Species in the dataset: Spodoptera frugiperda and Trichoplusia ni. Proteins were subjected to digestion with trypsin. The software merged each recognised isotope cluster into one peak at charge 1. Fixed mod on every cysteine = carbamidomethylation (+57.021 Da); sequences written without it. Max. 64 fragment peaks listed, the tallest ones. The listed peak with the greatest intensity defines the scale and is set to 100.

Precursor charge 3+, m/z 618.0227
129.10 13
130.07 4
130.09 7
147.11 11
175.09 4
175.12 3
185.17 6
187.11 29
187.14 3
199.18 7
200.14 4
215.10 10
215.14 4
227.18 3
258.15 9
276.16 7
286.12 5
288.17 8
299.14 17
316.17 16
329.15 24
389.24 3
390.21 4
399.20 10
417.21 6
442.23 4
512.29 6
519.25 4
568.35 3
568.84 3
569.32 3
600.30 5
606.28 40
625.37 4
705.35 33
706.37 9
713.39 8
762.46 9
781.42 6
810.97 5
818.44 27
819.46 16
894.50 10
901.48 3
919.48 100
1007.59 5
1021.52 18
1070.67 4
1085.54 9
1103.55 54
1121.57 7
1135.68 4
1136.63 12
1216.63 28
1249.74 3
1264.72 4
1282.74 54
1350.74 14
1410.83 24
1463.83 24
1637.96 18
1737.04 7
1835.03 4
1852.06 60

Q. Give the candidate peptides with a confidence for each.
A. DVNLKPDRPTTLLIEK
P(correct): 99%

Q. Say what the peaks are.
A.
mz,ion
147.11,y(1)
276.16,y(2)
389.24,y(3)
1070.67,y(9)
1282.74,y(11)
1410.83,y(12)
762.46,y(13)²⁺
1637.96,y(14)
1737.04,y(15)
215.10,b(2)
329.15,b(3)
442.23,b(4)
1350.74,b(12)
1463.83,b(13)
129.10,y(1)-H2O
130.09,y(1)-NH3
258.15,y(2)-H2O
1264.72,y(11)-H2O
810.97,y(14)-NH3²⁺
187.11,a(2)
1852.06,precursor

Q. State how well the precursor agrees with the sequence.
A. Theoretical m/z 618.0228; mass error -0.2 ppm.

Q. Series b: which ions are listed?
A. b2, b3, b4, b12 and b13.